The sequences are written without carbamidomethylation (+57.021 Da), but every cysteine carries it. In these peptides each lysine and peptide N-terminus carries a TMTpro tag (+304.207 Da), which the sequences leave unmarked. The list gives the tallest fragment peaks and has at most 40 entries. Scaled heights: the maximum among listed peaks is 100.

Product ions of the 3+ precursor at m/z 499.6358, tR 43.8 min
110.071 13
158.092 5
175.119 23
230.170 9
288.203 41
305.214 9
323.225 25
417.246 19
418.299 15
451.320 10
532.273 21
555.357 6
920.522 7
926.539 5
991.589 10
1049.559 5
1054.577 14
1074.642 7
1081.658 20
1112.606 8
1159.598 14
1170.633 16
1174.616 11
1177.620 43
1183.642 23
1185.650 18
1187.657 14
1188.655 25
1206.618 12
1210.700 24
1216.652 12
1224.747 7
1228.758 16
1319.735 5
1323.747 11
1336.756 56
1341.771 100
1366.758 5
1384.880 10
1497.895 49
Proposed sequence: IKDDEIR
Confidence: leaning, 70%
Could also be: LDKDEIR (doubtful, 25%)
The evidence is split between these peptides.
Measured neutral mass: 1495.886 Da
Labelled peaks (first sequence):
- 158.092: y1-NH3
- 175.119: y1
- 288.203: y2
- 305.214: whole tag
- 417.246: y3
- 418.299: b1
- 532.273: y4

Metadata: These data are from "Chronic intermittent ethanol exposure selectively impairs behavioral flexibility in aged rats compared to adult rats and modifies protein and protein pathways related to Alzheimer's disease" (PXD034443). Origin (species): Rattus norvegicus. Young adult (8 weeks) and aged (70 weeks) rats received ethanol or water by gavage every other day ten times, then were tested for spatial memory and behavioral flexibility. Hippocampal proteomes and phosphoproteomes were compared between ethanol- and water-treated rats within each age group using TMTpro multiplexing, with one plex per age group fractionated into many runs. The sample: material: hippocampus; time: young adult (8 weeks old at start); tmt mix: ethanol gavage and water gavage rats; fraction: 1. Proteolysis was carried out with trypsin. Spectrometer: Q Exactive HF.